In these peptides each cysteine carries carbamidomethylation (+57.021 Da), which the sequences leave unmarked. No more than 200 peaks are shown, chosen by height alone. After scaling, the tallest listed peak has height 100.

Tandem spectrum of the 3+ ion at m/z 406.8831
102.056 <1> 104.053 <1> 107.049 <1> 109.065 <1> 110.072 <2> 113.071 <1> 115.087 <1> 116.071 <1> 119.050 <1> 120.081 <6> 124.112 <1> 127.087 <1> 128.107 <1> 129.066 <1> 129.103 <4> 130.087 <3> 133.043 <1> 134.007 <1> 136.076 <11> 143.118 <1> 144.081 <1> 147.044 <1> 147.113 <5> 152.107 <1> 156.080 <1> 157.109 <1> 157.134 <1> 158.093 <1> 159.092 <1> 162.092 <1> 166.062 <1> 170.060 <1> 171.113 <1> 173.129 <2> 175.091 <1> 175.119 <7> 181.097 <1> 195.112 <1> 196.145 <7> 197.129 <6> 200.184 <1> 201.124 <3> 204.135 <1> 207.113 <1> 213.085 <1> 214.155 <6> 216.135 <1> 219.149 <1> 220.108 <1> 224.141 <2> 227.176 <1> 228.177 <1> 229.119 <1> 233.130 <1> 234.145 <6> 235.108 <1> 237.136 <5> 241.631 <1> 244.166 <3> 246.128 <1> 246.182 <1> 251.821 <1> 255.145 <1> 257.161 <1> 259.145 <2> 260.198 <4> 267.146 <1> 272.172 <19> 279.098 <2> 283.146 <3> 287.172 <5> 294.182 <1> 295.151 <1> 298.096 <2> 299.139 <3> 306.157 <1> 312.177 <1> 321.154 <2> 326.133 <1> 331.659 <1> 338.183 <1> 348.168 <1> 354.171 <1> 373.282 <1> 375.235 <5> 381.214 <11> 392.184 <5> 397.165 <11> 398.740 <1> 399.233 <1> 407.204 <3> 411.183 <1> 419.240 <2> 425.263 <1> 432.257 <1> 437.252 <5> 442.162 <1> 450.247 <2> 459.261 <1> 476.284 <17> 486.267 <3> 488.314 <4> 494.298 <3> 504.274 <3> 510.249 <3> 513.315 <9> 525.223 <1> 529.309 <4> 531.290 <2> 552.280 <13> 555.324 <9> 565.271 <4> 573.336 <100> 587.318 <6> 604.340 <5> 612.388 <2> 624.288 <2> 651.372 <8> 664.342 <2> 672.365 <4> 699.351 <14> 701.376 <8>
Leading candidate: VHCLNTLFSK (confident, 99%)
Modified residues: only the fixed ones
Intensity explained: 18%
Cleavages seen: 8 of 9
Protein match: RNA helicase (BN1205_097040, B6K8Y9)
Position in protein: 327-336
Protein's organism: Toxoplasma gondii
Precursor neutral mass: 1217.627 Da
Peak identities: {"147.113": "y1 +K", "234.145": "y2 +S", "381.214": "y3 +F", "494.298": "y4 +L", "237.136": "b2 +VH", "397.165": "b3 +C", "510.249": "b4 +L", "624.288": "b5 +N", "129.103": "y1-H2O", "130.087": "y1-NH3", "216.135": "y2-H2O", "109.065": "y2-NH3(2+)", "476.284": "y4-H2O", "354.171": "b6-H2O(2+)", "110.072": "imm H", "120.081": "imm F", "133.043": "imm C(cam)"}

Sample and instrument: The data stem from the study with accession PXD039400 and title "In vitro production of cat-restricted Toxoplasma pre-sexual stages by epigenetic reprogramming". The study's record names Homo sapiens and Toxoplasma gondii RH. Conditions of this sample: strain: RH AP2XII-1 mAID / AP2XI-2 mAID; material: infected human foreskin fibroblast cells; genotype: AP2XII-1 and AP2XI-2 conditional double knockdown (auxin-inducible degron); treatment: indole-3-acetic acid (AP2 depletion); time: 48 h; medium: DMEM with 10% fetal bovine serum. The sample was digested using trypsin. Mass spectrometer: Q Exactive HF.